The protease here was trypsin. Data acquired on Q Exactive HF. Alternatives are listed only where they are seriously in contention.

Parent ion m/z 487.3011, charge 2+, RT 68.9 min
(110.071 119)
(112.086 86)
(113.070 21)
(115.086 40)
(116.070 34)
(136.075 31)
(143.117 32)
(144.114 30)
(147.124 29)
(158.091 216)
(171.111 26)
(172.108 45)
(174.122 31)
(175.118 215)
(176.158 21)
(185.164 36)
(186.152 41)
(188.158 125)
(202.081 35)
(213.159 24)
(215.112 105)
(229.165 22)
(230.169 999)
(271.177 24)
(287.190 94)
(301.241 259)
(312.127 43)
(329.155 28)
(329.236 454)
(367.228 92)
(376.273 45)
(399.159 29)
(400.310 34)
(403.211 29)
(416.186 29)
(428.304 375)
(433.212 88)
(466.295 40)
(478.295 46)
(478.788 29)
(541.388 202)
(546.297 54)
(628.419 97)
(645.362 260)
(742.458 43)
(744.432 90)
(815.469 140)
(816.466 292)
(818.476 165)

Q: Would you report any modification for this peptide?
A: Yes. The peptide carries the following: a TMT 6/10/11-plex tag on the N-terminus.

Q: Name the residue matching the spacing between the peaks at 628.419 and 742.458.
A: Peak-to-peak difference 114.039; matches asparagine (N), residue mass 114.043.

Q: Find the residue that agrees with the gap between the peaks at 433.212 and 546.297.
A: gap=113.085; residue=leucine or isoleucine (L/I); residue mass=113.084

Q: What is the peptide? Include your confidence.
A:
* [TMT6plex]-VVISNGR 99%

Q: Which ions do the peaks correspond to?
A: y1 175.12 | y4 433.21 | y5 546.30 | y6 645.36 | b1 329.24 | b2 428.30 | b3 541.39 | b4 628.42 | b5 742.46 | y1-NH3 158.09 | y2-NH3 215.11 | y3-NH3 329.16 | y4-NH3 416.19 | a1 301.24 | a2 400.31 | p-H2O^2+ 478.30 | p-NH3^2+ 478.79 | VI-CO internal 185.16 | SN internal 202.08 | VI internal 213.16 | immonium R-NH3 112.09 | tag ion 230.17

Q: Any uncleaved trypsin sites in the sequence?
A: None.

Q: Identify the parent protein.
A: UDP-glucose:glycoprotein glucosyltransferase 1 (Uggt1, Q6P5E4, Mus musculus), residues 892 to 898; the same sequence is also encoded elsewhere (other genes: 2).